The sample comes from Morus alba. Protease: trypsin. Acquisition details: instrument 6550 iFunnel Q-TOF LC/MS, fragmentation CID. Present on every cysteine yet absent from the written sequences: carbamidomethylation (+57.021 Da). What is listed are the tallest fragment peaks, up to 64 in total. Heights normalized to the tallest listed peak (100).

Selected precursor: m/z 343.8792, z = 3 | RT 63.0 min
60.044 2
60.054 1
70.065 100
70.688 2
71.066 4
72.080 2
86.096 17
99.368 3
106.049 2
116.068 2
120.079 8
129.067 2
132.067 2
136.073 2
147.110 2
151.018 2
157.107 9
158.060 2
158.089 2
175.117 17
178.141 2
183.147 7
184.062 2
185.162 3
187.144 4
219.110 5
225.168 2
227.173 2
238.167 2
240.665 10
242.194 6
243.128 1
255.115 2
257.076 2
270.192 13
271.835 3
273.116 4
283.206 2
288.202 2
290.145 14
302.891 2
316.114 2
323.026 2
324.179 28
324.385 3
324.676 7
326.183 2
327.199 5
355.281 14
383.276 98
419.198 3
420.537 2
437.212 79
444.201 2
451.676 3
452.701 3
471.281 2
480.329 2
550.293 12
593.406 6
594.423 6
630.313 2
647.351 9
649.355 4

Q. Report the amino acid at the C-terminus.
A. It is arginine (R).

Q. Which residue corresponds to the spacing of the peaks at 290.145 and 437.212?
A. Subtraction gives 147.067, which matches the residue mass of phenylalanine (F) (147.068).

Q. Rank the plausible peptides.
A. RLIPLFDR
Probability correct: 0.99
Also possible: nothing close

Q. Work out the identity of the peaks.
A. 70.065 = P immonium; 86.096 = L/I immonium; 120.079 = F immonium; 157.107 = y1-H2O; 158.089 = y1-NH3; 175.117 = y1; 219.110 = y3^2; 227.173 = int(LI); 240.665 = b4^2; 242.194 = a2; 270.192 = b2; 273.116 = y2-NH3; 288.202 = b5-H2O^2; 290.145 = y2; 324.179 = y5^2; 355.281 = a3; 383.276 = b3; 419.198 = y3-H2O; 437.212 = y3; 480.329 = b4; 550.293 = y4; 593.406 = b5; 630.313 = y5-NH3; 647.351 = y5

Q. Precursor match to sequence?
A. m/z (calc) = 343.8783; error = +2.6 ppm.

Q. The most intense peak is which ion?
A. m/z 70.065 is due to P immonium, that is, the immonium ion of proline.

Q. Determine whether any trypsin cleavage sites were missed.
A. Yes; the enzyme missed 1, after R1.